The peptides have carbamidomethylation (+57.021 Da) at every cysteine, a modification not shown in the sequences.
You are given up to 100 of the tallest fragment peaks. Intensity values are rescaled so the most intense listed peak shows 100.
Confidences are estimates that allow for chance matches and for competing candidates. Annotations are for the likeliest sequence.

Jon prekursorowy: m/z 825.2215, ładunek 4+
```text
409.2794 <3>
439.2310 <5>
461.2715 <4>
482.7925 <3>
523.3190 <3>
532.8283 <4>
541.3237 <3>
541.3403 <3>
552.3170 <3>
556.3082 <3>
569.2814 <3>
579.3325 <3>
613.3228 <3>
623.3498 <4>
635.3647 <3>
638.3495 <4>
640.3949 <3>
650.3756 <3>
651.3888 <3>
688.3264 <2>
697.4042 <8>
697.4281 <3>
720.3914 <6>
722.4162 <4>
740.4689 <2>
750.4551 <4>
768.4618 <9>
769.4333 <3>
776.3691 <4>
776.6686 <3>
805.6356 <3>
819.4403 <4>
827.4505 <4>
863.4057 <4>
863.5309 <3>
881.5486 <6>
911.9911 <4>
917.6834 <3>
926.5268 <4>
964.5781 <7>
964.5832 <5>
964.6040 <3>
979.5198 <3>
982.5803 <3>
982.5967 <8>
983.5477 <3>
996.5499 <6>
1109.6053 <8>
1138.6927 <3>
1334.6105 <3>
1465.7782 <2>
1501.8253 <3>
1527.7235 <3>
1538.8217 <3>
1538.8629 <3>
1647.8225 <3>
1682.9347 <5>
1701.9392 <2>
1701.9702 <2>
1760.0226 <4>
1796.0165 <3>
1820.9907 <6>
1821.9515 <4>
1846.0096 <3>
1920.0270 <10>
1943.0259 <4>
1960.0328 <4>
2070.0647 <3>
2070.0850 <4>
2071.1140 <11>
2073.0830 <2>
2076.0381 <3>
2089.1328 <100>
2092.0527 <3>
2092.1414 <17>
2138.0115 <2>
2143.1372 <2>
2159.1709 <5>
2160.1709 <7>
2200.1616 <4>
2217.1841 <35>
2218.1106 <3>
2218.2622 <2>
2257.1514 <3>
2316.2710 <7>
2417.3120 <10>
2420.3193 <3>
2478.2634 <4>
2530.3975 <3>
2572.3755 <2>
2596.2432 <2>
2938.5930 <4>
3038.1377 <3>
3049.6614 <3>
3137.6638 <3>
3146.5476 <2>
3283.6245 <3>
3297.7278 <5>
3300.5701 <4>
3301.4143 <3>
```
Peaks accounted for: y20+ at 2089.13, y22+ at 2217.18, y20-H2O+ at 2071.11, y24+ at 2417.31, b8+ at 768.46, y6+ at 697.40, b10+ at 982.60, y21+ at 2160.17, y23+ at 2316.27, b9+ at 881.55, y19++ at 996.55, b10-H2O+ at 964.58, int PAVNG at 439.23, y17+ at 1821.95, y4+ at 461.27, b8-H2O+ at 750.46, y22-NH3+ at 2200.16, y25+ at 2530.40, int PAVNGI at 552.32, b12+ at 1138.69, b6+ at 640.39, b4-H2O+ at 409.28, b7+ at 697.43, b9-H2O+ at 863.53, y21-NH3+ at 2143.14, a8+ at 740.47
Interpretation: VLLTVNGAITVGAPAVNGIAVEAEILDHVKADK 90%
Mass error: +6.8 ppm; Intensity explained: 49%; Protein match: Large ribosomal subunit protein bL21 (rplU, A0A3M7LDR0); Observed mass: 3296.857 Da; Residues whose order the peaks leave open: V1-N6, A15-V16, N17-D27, H28-V29, K30-K33

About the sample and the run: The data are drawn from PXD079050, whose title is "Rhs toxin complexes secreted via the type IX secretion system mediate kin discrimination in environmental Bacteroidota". Taxonomy: Chryseobacterium nematophagum. Conditions of this sample: material: culture supernatant (secreted proteins); time: overnight culture; extract: TCA precipitation. Enzymatic digestion was performed using trypsin. Spectrometer: timsTOF HT.